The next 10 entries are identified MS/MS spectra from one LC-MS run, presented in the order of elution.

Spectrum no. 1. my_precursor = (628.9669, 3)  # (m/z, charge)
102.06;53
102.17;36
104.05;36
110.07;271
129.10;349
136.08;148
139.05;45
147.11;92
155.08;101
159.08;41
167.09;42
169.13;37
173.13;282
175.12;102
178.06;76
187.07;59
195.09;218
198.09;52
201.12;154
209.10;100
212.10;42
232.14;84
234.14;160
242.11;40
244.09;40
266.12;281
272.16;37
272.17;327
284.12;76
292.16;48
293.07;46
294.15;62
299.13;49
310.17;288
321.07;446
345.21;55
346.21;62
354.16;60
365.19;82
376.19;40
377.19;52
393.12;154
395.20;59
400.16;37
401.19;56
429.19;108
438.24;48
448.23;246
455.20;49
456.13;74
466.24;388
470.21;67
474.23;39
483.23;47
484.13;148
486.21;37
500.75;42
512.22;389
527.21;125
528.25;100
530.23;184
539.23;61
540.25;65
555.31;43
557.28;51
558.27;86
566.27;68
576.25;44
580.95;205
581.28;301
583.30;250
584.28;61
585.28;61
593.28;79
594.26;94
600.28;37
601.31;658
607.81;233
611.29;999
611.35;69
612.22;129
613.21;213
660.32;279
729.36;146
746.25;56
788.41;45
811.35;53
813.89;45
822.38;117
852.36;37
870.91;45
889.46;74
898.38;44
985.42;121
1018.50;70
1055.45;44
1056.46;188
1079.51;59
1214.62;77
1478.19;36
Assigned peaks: 147.11: y1; 234.14: y2; 660.32: y6; 788.41: y7; 889.46: y8; 1018.50: y9; 1214.62: y11; 607.81: y11++; 729.36: y14++; 822.38: y16++; 870.91: y17++; 580.95: y17+++; 242.11: b3; 299.13: b4; 129.10: y1-H2O; 500.75: y9-H2O++; 102.06: immonium E; 581.28: y17+++ isotope
Proposed peptide: SGPGEGGEPVETKPAEESK (confidence 90%)
Calculated mass: 1883.8749 Da
Cleavages seen: 11 of 18
Order not shown by the fragments: S1-G2, G6-E8, P9-V10, P14-E17

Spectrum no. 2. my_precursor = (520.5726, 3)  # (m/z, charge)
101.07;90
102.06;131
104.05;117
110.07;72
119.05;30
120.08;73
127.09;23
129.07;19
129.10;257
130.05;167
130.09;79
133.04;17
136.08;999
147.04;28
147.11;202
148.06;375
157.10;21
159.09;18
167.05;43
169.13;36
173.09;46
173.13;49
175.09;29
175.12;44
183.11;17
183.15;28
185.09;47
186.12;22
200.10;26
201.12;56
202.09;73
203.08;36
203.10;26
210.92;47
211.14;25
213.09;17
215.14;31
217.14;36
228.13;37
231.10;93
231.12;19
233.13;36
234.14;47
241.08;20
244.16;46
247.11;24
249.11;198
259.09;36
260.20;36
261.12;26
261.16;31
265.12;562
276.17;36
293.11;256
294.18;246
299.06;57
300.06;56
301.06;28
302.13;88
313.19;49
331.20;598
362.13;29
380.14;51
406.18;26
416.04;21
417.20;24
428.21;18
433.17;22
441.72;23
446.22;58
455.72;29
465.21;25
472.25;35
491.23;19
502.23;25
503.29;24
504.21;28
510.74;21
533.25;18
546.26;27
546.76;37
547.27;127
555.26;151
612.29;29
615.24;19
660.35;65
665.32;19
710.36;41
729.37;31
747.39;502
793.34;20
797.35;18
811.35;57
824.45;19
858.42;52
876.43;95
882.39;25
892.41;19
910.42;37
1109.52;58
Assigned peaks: 148.06: y1; 249.11: y2; 186.12: b2; 811.35: b7; 406.18: b7++; 910.42: b8; 455.72: b8++; 1109.52: b10; 555.26: b10++; 130.05: y1-H2O; 231.10: y2-H2O; 302.13: y3-H2O; 433.17: y4-H2O; 504.21: y5-H2O; 793.34: b7-H2O; 892.41: b8-H2O; 510.74: b9-H2O++; 546.26: b10-H2O++; 546.76: b10-NH3++; 428.21: internal-EVQA; 101.07: immonium Q; 102.06: immonium E; 104.05: immonium M; 110.07: immonium H
Proposed peptide: GKHTEEEVQAMATE (confidence 90%)
Calculated mass: 1558.6933 Da
Cleavages seen: 6 of 13
Order not shown by the fragments: G1-K2, H3-E7, Q9-A10, M11-A12
Probably co-isolated: YESLTDPSK [z=2] - 147.11: y1; 234.14: y2; 293.11: b2; 331.20: y3; 380.14: b3; 446.22: y4; 547.27: y5; 660.35: y6; 747.39: y7; 876.43: y8

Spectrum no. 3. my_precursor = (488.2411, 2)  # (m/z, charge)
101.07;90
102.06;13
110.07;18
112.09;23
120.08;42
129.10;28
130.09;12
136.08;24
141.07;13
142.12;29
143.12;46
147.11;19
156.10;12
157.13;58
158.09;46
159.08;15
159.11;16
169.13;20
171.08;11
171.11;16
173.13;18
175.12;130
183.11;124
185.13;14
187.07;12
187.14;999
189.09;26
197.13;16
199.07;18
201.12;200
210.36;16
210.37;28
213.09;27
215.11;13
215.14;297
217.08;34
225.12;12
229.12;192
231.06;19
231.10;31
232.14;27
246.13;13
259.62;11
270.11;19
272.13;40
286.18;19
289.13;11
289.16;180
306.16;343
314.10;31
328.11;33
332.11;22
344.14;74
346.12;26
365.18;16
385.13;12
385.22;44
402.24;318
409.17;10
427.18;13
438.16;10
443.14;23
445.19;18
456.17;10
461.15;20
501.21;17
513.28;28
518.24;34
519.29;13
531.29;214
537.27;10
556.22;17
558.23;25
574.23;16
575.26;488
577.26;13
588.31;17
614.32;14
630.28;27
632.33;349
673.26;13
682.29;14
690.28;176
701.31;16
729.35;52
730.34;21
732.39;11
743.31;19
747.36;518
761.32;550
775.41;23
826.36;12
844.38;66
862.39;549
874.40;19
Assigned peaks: 175.12: y1; 232.14: y2; 289.16: y3; 402.24: y4; 531.29: y5; 632.33: y6; 747.36: y7; 862.39: y8; 229.12: b2; 344.14: b3; 445.19: b4; 574.23: b5; 158.09: y1-NH3; 215.11: y2-NH3; 272.13: y3-NH3; 385.22: y4-NH3; 513.28: y5-H2O; 614.32: y6-H2O; 729.35: y7-H2O; 365.18: y7-H2O++; 844.38: y8-H2O; 427.18: b4-H2O; 556.22: b5-H2O; 201.12: a2; 143.12: internal-LG-CO; 171.11: internal-LG; 189.09: internal-DT-CO; 199.07: internal-DT-H2O; 213.09: internal-TE-H2O; 217.08: internal-DT; 231.06: internal-DD; 231.10: internal-TE; 314.10: internal-DDT-H2O; 328.11: internal-DTE-H2O; 332.11: internal-DDT; 346.12: internal-DTE; 461.15: internal-DDTE; 102.06: immonium E; 112.09: immonium R-NH3
Proposed peptide: LDDTELGGR (confidence 99%)
Calculated mass: 974.4669 Da
Cleavages seen: 8 of 8
Order not shown by the fragments: none

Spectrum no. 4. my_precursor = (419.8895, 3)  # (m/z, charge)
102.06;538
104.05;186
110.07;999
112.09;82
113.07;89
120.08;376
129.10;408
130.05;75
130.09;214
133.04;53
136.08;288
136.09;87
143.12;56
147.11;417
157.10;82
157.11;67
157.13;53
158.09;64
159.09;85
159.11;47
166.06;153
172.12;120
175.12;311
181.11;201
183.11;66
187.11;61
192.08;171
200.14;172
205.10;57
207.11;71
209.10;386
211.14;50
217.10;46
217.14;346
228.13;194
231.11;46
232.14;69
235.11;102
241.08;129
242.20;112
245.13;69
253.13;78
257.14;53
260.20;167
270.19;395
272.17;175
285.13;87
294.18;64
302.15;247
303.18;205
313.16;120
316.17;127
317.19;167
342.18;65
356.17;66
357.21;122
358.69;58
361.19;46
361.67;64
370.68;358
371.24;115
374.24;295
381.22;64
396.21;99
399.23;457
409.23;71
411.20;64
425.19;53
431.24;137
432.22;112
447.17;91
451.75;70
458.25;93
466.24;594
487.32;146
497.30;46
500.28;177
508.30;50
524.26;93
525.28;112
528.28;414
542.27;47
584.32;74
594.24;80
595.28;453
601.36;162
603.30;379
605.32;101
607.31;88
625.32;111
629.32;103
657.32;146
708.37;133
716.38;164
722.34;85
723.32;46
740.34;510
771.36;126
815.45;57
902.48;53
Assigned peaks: 175.12: y1; 232.14: y2; 303.18: y3; 466.24: y4; 603.30: y5; 302.15: y5++; 716.38: y6; 358.69: y6++; 815.45: y7; 902.48: y8; 451.75: y8++; 525.28: y9++; 396.21: y10+++; 209.10: b2; 356.17: b3; 542.27: b5; 157.11: y1-H2O; 158.09: y1-NH3; 425.19: b4-H2O; 524.26: b5-H2O; 181.11: a2; 629.32: precursor++; 110.07: immonium H; 112.09: immonium R-NH3; 120.08: immonium F; 136.08: immonium Y
Proposed peptide: AHFSVIHYAGR (confidence 99%)
Calculated mass: 1256.6414 Da
Cleavages seen: 10 of 10
Order not shown by the fragments: none
Probably co-isolated: RLEEENINLK [z=3] - 147.11: y1; 260.20: y2; 270.19: b2; 374.24: y3; 399.23: b3; 487.32: y4; 528.28: b4; 601.36: y5; 657.32: b5; 771.36: b6

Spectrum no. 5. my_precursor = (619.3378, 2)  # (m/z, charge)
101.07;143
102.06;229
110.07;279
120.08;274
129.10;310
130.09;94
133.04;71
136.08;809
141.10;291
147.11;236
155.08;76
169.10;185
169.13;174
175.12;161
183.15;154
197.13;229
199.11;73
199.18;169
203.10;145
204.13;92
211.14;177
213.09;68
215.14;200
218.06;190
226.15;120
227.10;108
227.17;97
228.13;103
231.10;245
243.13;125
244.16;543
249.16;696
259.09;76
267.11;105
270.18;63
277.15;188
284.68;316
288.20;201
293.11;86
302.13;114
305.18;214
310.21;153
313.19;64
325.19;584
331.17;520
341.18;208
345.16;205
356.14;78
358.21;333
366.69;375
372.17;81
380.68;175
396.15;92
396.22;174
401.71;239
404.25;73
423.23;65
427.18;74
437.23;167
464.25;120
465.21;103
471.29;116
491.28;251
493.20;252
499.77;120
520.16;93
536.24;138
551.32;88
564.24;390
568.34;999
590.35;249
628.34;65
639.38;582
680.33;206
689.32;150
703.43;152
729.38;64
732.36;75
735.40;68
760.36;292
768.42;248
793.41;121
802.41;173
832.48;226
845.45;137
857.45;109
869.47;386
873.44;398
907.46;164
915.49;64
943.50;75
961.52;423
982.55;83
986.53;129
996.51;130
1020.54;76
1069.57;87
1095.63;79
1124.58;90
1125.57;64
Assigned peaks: 147.11: y1; 204.13: y2; 305.18: y3; 404.25: y4; 491.28: y5; 590.35: y6; 703.43: y7; 832.48: y8; 961.52: y9; 1124.58: y10; 277.15: b2; 129.10: y1-H2O; 130.09: y1-NH3; 943.50: y9-H2O; 729.38: b6-H2O; 915.49: b8-H2O; 249.16: a2; 372.17: internal-EEI; 102.06: immonium E; 136.08: immonium Y
Proposed peptide: LYEEIVSVTGK (confidence 99%)
Calculated mass: 1236.6602 Da
Cleavages seen: 10 of 10
Order not shown by the fragments: none

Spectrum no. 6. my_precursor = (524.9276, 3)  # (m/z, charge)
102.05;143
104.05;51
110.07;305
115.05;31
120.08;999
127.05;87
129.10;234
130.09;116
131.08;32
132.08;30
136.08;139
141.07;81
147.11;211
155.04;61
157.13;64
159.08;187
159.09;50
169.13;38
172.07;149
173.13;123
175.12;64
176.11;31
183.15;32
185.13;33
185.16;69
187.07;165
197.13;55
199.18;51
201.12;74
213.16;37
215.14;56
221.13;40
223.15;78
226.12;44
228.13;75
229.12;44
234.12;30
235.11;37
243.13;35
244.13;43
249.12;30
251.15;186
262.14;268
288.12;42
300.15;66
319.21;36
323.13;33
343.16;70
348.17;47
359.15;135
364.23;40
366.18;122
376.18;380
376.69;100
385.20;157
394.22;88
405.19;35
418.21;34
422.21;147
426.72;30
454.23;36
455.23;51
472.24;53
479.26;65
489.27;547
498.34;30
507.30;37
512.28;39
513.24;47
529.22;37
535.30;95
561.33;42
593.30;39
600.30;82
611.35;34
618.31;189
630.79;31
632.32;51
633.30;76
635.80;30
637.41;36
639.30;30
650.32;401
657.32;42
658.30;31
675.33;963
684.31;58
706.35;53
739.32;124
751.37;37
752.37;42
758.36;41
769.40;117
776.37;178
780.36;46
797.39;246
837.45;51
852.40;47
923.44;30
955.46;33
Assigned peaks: 147.11: y1; 262.14: y2; 376.18: y3; 489.27: y4; 618.31: y5; 675.33: y6; 776.37: y7; 923.44: y8; 172.07: b2; 422.21: b4; 535.30: b5; 650.32: b6; 797.39: b7; 955.46: b9; 129.10: y1-H2O; 130.09: y1-NH3; 244.13: y2-H2O; 359.15: y3-NH3; 472.24: y4-NH3; 600.30: y5-H2O; 657.32: y6-H2O; 658.30: y6-NH3; 635.80: y11-H2O++; 155.04: b2-NH3; 405.19: b4-NH3; 632.32: b6-H2O; 633.30: b6-NH3; 780.36: b7-NH3; 394.22: a4; 507.30: a5; 769.40: a7; 131.08: internal-TG-CO; 141.07: internal-TG-H2O; 159.08: internal-TG; 187.07: internal-GE; 201.12: internal-LD-CO; 215.14: internal-EL-CO; 221.13: internal-FT-CO; 223.15: internal-LH-CO; 228.13: internal-NL; 229.12: internal-LD; 243.13: internal-EL; 249.12: internal-FT; 251.15: internal-LH; 288.12: internal-TGE; 300.15: internal-GEL; 343.16: internal-LND; 364.23: internal-LHL; 366.18: internal-HLD; 479.26: internal-LHLD; 513.24: internal-HLDF; 102.05: immonium E; 110.07: immonium H; 120.08: immonium F
Proposed peptide: GNLHLDFTGELNDK (confidence 99%)
Calculated mass: 1571.7580 Da
Cleavages seen: 11 of 13
Order not shown by the fragments: G1-N2, L3-H4

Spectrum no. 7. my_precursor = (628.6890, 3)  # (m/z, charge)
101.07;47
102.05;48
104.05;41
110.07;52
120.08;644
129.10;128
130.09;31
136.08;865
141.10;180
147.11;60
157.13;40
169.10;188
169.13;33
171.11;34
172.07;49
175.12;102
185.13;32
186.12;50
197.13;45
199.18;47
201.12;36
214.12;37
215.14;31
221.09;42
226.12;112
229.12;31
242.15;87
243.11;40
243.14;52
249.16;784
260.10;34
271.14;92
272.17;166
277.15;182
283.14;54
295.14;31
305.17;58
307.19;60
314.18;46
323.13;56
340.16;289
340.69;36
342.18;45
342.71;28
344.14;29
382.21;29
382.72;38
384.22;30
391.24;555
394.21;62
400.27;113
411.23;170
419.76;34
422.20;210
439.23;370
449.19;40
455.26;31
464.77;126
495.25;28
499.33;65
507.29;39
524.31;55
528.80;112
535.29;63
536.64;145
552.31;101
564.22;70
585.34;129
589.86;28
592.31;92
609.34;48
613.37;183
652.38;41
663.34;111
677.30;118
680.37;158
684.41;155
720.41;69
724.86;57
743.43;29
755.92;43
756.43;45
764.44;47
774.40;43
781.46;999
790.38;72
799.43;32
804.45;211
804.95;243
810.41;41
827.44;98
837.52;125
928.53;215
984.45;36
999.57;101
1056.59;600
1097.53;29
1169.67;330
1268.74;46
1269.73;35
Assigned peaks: 175.12: y1; 272.17: y2; 400.27: y3; 499.33: y4; 613.37: y5; 307.19: y5++; 684.41: y6; 342.71: y6++; 781.46: y7; 391.24: y7++; 928.53: y8; 464.77: y8++; 999.57: y9; 1056.59: y10; 528.80: y10++; 1169.67: y11; 585.34: y11++; 1268.74: y12; 720.41: y14++; 755.92: y15++; 804.45: y16++; 536.64: y16+++; 277.15: b2; 764.44: y7-NH3; 382.72: y7-NH3++; 249.16: a2; 141.10: internal-PA-CO; 169.10: internal-PA; 171.11: internal-IG; 172.07: internal-GN; 186.12: internal-NV-CO; 214.12: internal-NV; 226.12: internal-PAG; 242.15: internal-IGA; 243.11: internal-AGN; 271.14: internal-GNV; 283.14: internal-PAN; 340.16: internal-PAGN; 342.18: internal-AGNV; 382.21: internal-PANV; 384.22: internal-GNVI; 439.23: internal-PAGNV; 552.31: internal-PAGNVI; 120.08: immonium F; 136.08: immonium Y; 756.43: y15++ isotope; 804.95: y16++ isotope
Proposed peptide: YLPAGNVIGAFPANVKPR (confidence 99%)
Calculated mass: 1883.0418 Da
Cleavages seen: 15 of 17
Order not shown by the fragments: Y1-L2, G5-N6
Probably co-isolated: NKSPGEIEELILDNC[Carbamidomethyl]R [z=3] - 243.14: b2; 449.19: y3; 564.22: y4; 677.30: y5; 790.38: y6

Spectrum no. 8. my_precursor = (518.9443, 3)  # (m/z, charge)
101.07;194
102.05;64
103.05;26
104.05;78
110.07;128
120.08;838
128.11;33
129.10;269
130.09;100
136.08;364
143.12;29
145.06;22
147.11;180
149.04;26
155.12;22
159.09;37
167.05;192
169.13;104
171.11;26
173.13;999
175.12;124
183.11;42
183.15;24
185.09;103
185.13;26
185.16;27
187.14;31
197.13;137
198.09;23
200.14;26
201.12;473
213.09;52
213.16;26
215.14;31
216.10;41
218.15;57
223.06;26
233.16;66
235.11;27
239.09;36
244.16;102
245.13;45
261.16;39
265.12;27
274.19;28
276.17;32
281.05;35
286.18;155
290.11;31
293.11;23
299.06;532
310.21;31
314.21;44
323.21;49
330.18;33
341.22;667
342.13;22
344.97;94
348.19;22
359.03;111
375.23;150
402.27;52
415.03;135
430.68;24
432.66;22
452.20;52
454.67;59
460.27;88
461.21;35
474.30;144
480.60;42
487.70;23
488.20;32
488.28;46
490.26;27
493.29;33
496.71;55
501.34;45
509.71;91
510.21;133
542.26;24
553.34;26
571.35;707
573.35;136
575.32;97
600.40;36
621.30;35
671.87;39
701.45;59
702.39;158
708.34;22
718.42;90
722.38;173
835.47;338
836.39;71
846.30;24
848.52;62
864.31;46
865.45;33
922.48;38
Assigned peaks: 147.11: y1; 218.15: y2; 402.27: y4; 501.34: y5; 600.40: y6; 701.45: y7; 848.52: y8; 493.29: y9++; 671.87: y12++; 480.60: y13+++; 213.09: b2; 129.10: y1-H2O; 130.09: y1-NH3; 200.14: y2-H2O; 201.12: y2-NH3; 314.21: y3-NH3; 185.09: a2; 330.18: internal-FTV-H2O; 342.13: internal-PDE; 348.19: internal-FTV; 102.05: immonium E; 110.07: immonium H; 120.08: immonium F
Proposed peptide: DPDELHFTVVALAK (confidence 99%)
Calculated mass: 1553.8090 Da
Cleavages seen: 10 of 13
Order not shown by the fragments: D3-L5, A11-L12

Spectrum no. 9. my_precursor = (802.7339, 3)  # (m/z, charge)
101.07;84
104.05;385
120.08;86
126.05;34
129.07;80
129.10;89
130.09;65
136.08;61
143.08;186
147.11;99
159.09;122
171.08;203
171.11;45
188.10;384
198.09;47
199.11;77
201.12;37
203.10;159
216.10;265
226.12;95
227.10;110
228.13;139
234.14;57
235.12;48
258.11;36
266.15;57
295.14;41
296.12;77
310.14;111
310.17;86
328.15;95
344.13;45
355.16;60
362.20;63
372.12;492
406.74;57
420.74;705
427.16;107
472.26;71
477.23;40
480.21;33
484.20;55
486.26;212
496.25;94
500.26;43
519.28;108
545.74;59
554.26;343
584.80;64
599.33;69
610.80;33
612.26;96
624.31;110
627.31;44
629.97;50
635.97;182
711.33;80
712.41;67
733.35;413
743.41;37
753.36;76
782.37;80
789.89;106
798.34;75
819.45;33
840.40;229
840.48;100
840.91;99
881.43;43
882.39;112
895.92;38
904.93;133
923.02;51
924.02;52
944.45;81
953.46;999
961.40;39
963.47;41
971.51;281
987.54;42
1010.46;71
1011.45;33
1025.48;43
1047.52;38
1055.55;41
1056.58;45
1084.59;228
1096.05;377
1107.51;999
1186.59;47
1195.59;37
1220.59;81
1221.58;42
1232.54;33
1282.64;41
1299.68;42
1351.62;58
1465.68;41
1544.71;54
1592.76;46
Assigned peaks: 147.11: y1; 310.17: y2; 496.25: y3; 624.31: y4; 753.36: y5; 882.39: y6; 1010.46: y7; 1107.51: y8; 554.26: y8++; 1220.59: y9; 610.80: y9++; 1351.62: y10; 1592.76: y12; 963.47: y15++; 1047.52: y17++; 1096.05: y18++; 216.10: b2; 1055.55: b10; 1186.59: b11; 1299.68: b12; 129.10: y1-H2O; 130.09: y1-NH3; 545.74: y8-NH3++; 198.09: b2-H2O; 295.14: b3-H2O; 296.12: b3-NH3; 519.28: b10-H2O++; 584.80: b11-H2O++; 188.10: a2; 266.15: internal-PPA; 355.16: internal-PQE; 472.26: internal-VLQM; 484.20: internal-PQEE; 500.26: internal-PPAPH; 599.33: internal-PPAPHV; 612.26: internal-PQEEQ; 798.34: internal-PQEEQW; 101.07: immonium Q; 104.05: immonium M; 136.08: immonium Y; 159.09: immonium W
Proposed peptide: NTPPAPHVLQMLPQEEQWYK (confidence 99%)
Calculated mass: 2405.1838 Da
Cleavages seen: 14 of 19
Order not shown by the fragments: N1-T2, P4-A5, P6-V8, L9-Q10

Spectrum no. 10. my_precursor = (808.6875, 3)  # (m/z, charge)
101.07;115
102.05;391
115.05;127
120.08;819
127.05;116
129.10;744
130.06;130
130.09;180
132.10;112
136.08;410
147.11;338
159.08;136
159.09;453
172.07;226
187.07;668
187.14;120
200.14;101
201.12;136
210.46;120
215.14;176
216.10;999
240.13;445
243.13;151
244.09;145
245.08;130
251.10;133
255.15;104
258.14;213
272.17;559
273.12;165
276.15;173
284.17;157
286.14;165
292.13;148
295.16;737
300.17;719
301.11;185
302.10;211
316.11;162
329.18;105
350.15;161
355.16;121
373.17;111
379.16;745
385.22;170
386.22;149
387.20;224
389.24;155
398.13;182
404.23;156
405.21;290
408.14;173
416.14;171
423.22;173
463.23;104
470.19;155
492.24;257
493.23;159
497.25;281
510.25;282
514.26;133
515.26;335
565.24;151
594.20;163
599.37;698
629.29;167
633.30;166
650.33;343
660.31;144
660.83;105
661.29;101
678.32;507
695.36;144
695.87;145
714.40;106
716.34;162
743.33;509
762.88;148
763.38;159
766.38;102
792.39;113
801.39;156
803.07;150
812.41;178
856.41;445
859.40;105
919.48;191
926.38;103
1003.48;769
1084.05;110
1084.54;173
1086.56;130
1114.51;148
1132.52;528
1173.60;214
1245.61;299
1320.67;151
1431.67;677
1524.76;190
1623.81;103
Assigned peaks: 147.11: y1; 284.17: y2; 385.22: y3; 514.26: y4; 629.29: y5; 743.33: y6; 856.41: y7; 1003.48: y8; 1132.52: y9; 1245.61: y10; 1431.67: y12; 716.34: y12++; 801.39: y14++; 115.05: b2; 172.07: b3; 301.11: b4; 416.14: b5; 129.10: y1-H2O; 130.09: y1-NH3; 1114.51: y9-H2O; 792.39: y14-H2O++; 398.13: b5-H2O; 273.12: a4; 244.09: internal-GGE; 286.14: internal-DAV; 302.10: internal-GED; 316.11: internal-EDA; 408.14: internal-EDY; 102.05: immonium E; 120.08: immonium F; 136.08: immonium Y
Proposed peptide: GGGEDYEDAVGELEFLNDETHK (confidence 99%)
Calculated mass: 2423.0401 Da
Cleavages seen: 16 of 21
Order not shown by the fragments: Y6-D8, A9-V10, G11-E12

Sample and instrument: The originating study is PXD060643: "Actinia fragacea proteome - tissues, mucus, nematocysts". Sample source (organism): Actinia fragacea. Conditions of this sample: material: nematocysts; extract: SDT buffer protein extract, trypsin digest. The proteins underwent trypsin digestion. The measurements were made on Q Exactive HF.